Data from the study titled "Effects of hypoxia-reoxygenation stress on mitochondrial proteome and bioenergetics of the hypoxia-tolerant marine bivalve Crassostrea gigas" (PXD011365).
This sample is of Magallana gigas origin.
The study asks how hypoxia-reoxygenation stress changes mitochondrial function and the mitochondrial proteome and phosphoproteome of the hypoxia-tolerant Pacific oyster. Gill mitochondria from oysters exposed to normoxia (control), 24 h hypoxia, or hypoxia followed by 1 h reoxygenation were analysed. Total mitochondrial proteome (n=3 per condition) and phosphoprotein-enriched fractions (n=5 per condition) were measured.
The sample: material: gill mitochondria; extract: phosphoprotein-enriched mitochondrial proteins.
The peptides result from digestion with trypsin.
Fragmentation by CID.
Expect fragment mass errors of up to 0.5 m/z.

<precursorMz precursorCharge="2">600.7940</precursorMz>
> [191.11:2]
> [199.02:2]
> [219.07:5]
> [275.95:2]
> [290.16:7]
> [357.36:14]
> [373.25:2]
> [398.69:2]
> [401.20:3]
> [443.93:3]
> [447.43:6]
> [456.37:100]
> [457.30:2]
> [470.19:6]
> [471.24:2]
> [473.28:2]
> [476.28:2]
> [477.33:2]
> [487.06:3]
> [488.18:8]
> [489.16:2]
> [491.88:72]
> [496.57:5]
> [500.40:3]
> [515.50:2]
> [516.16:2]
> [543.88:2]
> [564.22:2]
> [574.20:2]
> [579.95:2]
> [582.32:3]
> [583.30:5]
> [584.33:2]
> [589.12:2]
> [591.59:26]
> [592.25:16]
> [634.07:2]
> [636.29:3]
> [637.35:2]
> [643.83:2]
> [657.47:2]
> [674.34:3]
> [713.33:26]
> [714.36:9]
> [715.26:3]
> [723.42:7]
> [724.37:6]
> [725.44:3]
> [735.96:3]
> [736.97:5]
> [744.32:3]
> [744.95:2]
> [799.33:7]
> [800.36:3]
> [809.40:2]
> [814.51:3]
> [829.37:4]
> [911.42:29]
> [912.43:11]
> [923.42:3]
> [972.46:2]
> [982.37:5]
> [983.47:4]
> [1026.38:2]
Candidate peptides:
1. SMAPTPPTGWR, probability 98%
Modifications: none | Elemental formula: C53H81N15O15S | Monoisotopic mass: 1199.5757 Da | Matched intensity: 68% | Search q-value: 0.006 | Neutral mass: 1199.573 Da
Fragment assignments:
a2 191.11
b2 219.07
b3 290.16
y6++ 357.36
y3-NH3 401.20
y8++ 456.37
b5-H2O 470.19
b5-H2O 13C 471.24
b5 488.18
b5 13C 489.16
y9++ 491.88
p-H2O++ 591.59
y6 713.33
y6 13C 714.36
y7 814.51
y8 911.42
y8 13C 912.43